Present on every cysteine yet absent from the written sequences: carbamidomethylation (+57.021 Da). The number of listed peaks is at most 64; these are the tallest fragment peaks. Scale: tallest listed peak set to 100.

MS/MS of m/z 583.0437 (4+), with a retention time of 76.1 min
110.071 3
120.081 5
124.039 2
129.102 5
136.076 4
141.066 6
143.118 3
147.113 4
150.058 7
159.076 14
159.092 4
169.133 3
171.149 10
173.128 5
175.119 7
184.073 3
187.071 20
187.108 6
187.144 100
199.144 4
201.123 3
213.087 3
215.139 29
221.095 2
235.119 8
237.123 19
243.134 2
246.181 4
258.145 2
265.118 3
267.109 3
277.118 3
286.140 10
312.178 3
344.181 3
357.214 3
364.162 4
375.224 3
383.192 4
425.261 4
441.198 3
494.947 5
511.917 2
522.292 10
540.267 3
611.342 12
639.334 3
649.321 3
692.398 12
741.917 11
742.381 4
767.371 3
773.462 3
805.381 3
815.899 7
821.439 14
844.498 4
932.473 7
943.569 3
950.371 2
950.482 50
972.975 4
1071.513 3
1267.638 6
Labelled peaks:
mz,ion
175.12,y1
312.18,y2
425.26,y3
611.34,y4
742.38,y5
1071.51,y8
1267.64,y10
767.37,y12^2
511.92,y12^3
815.90,y13^2
972.98,y16^2
187.07,b2
286.14,b3
159.08,a2
258.15,a3
364.16,int. PHE
110.07,immonium H
159.09,immonium W
Possible sequences:
1. GEVVSLNPHEPVSNQMWLHR (confident)
Mods: none
Molecular formula: C102H157N31O30S
Error: +1.0 ppm
Explained intensity: 22%
Bonds covered: 12 of 19
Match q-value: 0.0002
Organism: Phaffia rhodozyma
Precursor neutral mass: 2328.146 Da

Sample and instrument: organism=Phaffia rhodozyma. Recorded for this sample: strain: CBS 6938; genotype: wild type; material: cells; time: 12 h culture; extract: K-ε-GG ubiquitin remnant peptide enrichment. Digestion: trypsin. Spectra were acquired by HCD fragmentation; the instrument was Q Exactive HF-X.